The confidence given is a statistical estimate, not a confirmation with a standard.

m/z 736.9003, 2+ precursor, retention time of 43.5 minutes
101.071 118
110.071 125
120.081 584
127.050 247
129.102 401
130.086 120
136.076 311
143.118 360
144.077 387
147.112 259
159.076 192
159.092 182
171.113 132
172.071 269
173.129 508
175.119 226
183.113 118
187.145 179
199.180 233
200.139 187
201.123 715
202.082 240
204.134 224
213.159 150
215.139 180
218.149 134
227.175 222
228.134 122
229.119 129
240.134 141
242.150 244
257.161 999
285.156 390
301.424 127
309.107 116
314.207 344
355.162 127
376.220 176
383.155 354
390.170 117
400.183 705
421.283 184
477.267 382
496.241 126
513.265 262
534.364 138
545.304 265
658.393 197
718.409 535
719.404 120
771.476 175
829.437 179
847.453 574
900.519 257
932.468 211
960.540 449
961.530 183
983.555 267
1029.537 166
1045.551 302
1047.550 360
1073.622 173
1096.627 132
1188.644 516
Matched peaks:
m/z 147.112: y(1) +K
m/z 218.149: y(2) +A
m/z 376.220: y(4) +SA
m/z 477.267: y(5) +T
m/z 718.409: y(8) +GAI
m/z 847.453: y(9) +E
m/z 960.540: y(10) +L
m/z 1073.622: y(11) +L
m/z 1188.644: y(12) +D
m/z 172.071: b(1) +(cam)-N
m/z 285.156: b(2) +L
m/z 400.183: b(3) +D
m/z 513.265: b(4) +L
m/z 129.102: y(1)-H2O
m/z 130.086: y(1)-NH3
m/z 200.139: y(2)-H2O
m/z 201.123: y(2)-NH3
m/z 829.437: y(9)-H2O
m/z 383.155: b(3)-NH3
m/z 496.241: b(4)-NH3
m/z 144.077: a(1)
m/z 257.161: a(2)
m/z 159.076: internal-SA
m/z 187.145: internal-IT-CO
m/z 199.180: internal-LL-CO
m/z 215.139: internal-IT
m/z 227.175: internal-LL
m/z 229.119: internal-LD
m/z 242.150: internal-GAI
Peptide call: (cam)-NLDLLEGAITSAAK
Posterior probability: 0.70

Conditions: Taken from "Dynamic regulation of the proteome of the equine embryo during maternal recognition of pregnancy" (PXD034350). The sample under study is from Equus caballus. The protein sample was treated with trypsin for digestion. Instrument used: Q Exactive HF. Fragmentation used: HCD.